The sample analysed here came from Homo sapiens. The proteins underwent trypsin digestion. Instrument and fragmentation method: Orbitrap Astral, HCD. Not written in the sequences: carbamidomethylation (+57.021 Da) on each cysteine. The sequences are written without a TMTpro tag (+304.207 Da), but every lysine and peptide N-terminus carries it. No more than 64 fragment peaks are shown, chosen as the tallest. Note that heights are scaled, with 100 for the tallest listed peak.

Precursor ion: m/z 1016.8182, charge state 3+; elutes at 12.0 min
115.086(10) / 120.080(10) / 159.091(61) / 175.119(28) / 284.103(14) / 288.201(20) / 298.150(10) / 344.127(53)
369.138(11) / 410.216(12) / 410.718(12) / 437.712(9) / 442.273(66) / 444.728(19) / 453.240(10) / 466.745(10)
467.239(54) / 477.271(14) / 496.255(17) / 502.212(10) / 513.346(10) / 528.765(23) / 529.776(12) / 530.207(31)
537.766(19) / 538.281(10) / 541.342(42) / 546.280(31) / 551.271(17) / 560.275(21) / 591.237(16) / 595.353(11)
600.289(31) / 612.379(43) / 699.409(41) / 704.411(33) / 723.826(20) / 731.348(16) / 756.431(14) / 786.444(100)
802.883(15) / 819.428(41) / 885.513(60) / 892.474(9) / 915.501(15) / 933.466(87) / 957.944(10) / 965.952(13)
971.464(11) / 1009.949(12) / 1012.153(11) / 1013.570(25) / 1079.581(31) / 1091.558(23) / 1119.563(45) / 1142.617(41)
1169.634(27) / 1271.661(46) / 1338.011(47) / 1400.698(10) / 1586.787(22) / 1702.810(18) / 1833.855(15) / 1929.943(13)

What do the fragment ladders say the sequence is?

Charge 3+ and m/z 1016.8182 put the neutral mass of the precursor at 3047.433 Da.

Series: y; read from: C-terminus; start: water plus a proton (19.018):
y1 175.119: +156.101 = R
y2 288.201: +113.082 = L/I
y? 612.379: +324.178 = an unread stretch
y? 699.409: +87.030 = S
y? 786.444: +87.035 = S
y? 885.513: +99.069 = V
y? 1013.570: +128.057 = Q
y? 1142.617: +129.047 = E
y? 1271.661: +129.044 = E
y? 1400.698: +129.037 = E
y? 1586.787: +186.089 = W
MH+ - last y ion: 1461.65 = an unread stretch

b ladder from the N-terminus, baseline proton = 1.007:
b1 442.273: +441.266 = H with the terminal +304.21
b2 541.342: +99.069 = V
b3 704.411: +163.069 = Y
b4 819.428: +115.017 = D
b5 933.466: +114.038 = N
b6 1119.563: +186.097 = W

Between the cleavages of b 1119.563 and y 1586.787, by the precursor mass: 343.10 = an unread stretch

Together the steps give HVYDNW(343.10 Da)WEEEQVSS(324.178 Da)LR, with each open stretch written as its mass. Leu and Ile weigh the same, so both are written L.

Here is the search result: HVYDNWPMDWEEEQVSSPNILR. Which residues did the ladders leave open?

PMD weighs 343.120, for the gap of 343.10.
PNI weighs 324.180, for the gap of 324.178.
The peptide's calculated mass is 3047.441 Da.

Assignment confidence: secure
Fragment ions:
175.119,y1
288.201,y2
612.379,y5
699.409,y6
786.444,y7
885.513,y8
1013.570,y9
1142.617,y10
1271.661,y11
1400.698,y12
1586.787,y13
442.273,b1
541.342,b2
704.411,b3
819.428,b4
410.216,b4²⁺
933.466,b5
467.239,b5²⁺
1119.563,b6
560.275,b6²⁺
595.353,y5-NH3
551.271,b6-H2O²⁺
600.289,b7-NH3²⁺
1009.949,b13-NH3²⁺
513.346,a2
1091.558,a6
344.127,int. PMD
530.207,int. WPMD
159.091,Imm-W
410.718,b4²⁺ 13C